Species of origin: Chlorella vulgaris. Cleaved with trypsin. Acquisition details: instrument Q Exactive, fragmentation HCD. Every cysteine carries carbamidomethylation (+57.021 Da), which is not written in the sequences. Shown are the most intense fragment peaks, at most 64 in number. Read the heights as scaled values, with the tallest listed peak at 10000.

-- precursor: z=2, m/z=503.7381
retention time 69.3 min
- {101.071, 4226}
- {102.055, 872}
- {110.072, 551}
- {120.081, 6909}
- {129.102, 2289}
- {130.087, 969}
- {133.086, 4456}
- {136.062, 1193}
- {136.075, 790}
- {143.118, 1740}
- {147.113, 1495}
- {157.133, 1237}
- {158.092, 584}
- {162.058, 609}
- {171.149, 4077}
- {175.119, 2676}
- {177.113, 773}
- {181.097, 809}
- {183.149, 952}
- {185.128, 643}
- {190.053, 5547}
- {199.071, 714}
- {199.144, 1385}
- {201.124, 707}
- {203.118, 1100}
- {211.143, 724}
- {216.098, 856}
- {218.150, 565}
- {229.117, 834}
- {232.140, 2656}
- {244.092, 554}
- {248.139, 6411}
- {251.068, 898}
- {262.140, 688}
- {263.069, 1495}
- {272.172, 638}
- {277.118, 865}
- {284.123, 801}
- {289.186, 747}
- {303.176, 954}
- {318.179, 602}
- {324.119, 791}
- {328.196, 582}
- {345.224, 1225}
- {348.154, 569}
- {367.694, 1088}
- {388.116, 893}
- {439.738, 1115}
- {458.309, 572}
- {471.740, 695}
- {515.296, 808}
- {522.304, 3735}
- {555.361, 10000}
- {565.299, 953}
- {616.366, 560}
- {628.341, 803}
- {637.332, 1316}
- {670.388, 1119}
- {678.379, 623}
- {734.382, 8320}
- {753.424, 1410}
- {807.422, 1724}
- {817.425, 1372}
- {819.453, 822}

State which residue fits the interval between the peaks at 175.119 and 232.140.
A difference of 57.021 is observed; it matches glycine (G), residue mass 57.021.

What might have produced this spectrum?
[Acetyl]-M[Oxidation]M[Oxidation]DPLLGR - 99%

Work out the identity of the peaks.
y1-NH3 158.092; a1 162.058; y1 175.119; b1 190.053; y2 232.140; y3-NH3 328.196; y3 345.224; b3-CH4SO 388.116; y4 458.309; prec-CH4SO^2 471.740; y5 555.361; y6 670.388; y7-CH4SO 753.424; y7 817.425